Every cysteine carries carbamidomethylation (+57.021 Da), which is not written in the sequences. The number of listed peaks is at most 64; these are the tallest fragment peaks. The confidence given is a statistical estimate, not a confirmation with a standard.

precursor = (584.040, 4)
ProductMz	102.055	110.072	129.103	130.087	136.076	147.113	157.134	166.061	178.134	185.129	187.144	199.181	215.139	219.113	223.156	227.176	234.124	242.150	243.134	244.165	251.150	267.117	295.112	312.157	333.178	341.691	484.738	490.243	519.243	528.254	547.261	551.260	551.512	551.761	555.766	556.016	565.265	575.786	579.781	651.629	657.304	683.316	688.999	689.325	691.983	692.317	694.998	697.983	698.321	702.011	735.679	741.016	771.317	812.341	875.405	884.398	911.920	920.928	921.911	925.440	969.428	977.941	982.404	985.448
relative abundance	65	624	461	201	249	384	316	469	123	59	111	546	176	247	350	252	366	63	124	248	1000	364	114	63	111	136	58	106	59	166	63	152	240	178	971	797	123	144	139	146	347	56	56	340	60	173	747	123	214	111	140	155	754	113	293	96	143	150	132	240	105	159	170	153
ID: IHIEENEDRDTGLEQRHNK [strong]
PTMs: none
Monoisotopic mass: 2332.1156 Da
Share of listed intensity explained: 45%
Cleavages seen: 7 of 18
Species: Homo sapiens
Measured neutral mass: 2332.131 Da
Ions assigned:
y(1)	147.11
y(5)^2	341.69
y(12)^3	490.24
y(15)^2	920.93
y(16)^2	985.45
y(16)^3	657.30
y(17)^3	695.00
y(18)^4	555.77
b(2)	251.15
b(14)^3	551.26
y(1)-H2O	129.10
y(1)-NH3	130.09
y(5)-NH3^2	333.18
y(15)-H2O^2	911.92
a(2)	223.16
precursor-NH3^4	579.78
imm. E	102.06
imm. H	110.07
y(18)^4 isotope	556.02

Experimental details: The sample material stems from Homo sapiens. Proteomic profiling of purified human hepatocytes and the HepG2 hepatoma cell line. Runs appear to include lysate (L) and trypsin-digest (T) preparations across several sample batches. The sample: method: Q Exactive, LC-MS/MS. Proteins were subjected to digestion with trypsin. Fragmented using HCD.